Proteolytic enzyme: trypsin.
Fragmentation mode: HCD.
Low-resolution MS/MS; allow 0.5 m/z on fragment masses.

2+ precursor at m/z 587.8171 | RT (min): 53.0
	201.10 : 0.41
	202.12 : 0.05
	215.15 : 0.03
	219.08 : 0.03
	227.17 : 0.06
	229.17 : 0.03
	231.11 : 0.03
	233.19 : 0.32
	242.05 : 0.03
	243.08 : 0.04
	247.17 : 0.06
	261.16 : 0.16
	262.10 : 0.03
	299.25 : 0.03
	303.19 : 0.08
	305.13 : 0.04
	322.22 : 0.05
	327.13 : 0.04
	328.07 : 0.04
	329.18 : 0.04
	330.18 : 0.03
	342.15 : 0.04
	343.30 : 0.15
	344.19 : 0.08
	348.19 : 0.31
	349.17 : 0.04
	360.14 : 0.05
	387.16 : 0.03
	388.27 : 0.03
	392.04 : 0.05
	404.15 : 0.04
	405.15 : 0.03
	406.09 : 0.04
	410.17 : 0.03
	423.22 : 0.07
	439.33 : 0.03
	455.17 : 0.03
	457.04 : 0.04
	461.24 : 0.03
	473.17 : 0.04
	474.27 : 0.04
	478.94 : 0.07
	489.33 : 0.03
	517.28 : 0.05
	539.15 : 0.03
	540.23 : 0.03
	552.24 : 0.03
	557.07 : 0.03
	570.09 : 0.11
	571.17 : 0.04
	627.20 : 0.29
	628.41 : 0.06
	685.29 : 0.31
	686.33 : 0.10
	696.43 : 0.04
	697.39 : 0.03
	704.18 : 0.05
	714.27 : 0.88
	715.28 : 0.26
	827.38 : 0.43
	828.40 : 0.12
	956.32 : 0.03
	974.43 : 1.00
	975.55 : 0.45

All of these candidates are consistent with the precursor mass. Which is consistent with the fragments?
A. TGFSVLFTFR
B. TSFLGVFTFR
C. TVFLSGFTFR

The peptide is TVFLSGFTFR (C).

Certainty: confident
Fragment assignments: 322.22: y2; 423.22: y3; 570.09: y4; 627.20: y5; 714.27: y6; 827.38: y7; 974.43: y8; 201.10: b2; 348.19: b3; 461.24: b4; 552.24: y4-18; 571.17: y4 M+1; 715.28: y6 M+1; 828.40: y7 M+1; 975.55: y8 M+1